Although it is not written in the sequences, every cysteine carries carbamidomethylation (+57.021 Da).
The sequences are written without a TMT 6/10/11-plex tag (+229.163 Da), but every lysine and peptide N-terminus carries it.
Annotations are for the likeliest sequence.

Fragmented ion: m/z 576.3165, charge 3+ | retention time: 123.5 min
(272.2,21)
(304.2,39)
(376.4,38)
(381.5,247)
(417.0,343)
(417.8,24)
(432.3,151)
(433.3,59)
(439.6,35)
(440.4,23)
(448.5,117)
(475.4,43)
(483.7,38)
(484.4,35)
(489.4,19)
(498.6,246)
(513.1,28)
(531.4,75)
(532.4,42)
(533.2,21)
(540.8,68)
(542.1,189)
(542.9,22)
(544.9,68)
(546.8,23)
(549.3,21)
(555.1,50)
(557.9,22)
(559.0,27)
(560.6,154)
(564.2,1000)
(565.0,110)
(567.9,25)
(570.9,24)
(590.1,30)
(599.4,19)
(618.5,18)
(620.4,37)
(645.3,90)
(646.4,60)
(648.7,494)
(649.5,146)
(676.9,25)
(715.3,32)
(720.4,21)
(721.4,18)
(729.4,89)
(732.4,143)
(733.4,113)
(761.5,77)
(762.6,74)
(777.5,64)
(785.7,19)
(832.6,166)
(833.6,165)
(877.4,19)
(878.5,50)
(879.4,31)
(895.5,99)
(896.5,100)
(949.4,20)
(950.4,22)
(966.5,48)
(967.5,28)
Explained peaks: 648.7 -> b10^2+, 417.0 -> b6^2+, 381.5 -> b5^2+, 498.6 -> b7^2+, 542.1 -> b8^2+, 832.6 -> b6, 432.3 -> y3, 732.4 -> y6, 448.5 -> y7^2+, 895.5 -> y7, 645.3 -> y5, 761.5 -> b5, 433.3 -> y3 isotope, 966.5 -> y8, 304.2 -> y2, 967.5 -> y8 isotope
Rank 1: TFAVLAYSNVQER (0.99)
Mass error: +1.4 ppm
Intensity explained: 44%
Bond coverage: 6 of 12
Species: Homo sapiens

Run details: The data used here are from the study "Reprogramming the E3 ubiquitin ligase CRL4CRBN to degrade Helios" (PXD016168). Sample from Homo sapiens. Conditions of this sample: run type: fraction series; strain: Jurkat; material: cells; health: T-cell acute lymphoblastic leukemia cell line; time: 4 hours; tmt channels: vehicle (DMSO) x3, ALV1 1 µM, ALV2 1 µM; fraction: 22. Digestion was done with trypsin. Tandem mass spectra were obtained on Orbitrap Fusion Lumos by means of CID fragmentation. Fragment tolerance: 0.5 m/z.